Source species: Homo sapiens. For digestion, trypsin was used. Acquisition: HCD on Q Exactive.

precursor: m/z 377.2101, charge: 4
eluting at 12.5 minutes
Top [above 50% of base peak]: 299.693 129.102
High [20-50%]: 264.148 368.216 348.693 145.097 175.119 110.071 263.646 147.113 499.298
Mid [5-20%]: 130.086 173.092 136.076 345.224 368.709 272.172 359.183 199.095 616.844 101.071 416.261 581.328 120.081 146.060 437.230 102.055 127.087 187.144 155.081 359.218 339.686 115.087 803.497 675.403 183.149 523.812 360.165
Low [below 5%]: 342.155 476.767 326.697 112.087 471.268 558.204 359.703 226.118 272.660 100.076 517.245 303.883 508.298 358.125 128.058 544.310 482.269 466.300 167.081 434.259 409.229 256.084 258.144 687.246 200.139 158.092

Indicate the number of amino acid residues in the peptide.
The peptide is 14 residues long.

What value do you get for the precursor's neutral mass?
Using (m/z − 1.00728) × 4, the mass is 1504.811 Da.

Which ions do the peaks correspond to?
Imm-Q 101.07
y1-H2O 129.10
y1-NH3 130.09
a2 145.10
y1 147.11
b2-H2O 155.08
b2 173.09
y5-H2O++ 272.66
y4 434.26
y8++ 466.30
y9++ 523.81
y5-H2O 544.31
y10++ 581.33
y11++ 616.84
y6 675.40
y7 803.50

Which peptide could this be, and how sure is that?
TATADDKKLQSSLK
Confidence: 99%
Lower-ranked matches: none in contention

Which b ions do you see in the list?
b2.

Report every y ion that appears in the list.
y1, y4, y6, y7, y8, y9, y10 and y11.

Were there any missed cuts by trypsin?
The count is 2, after K7 and K8.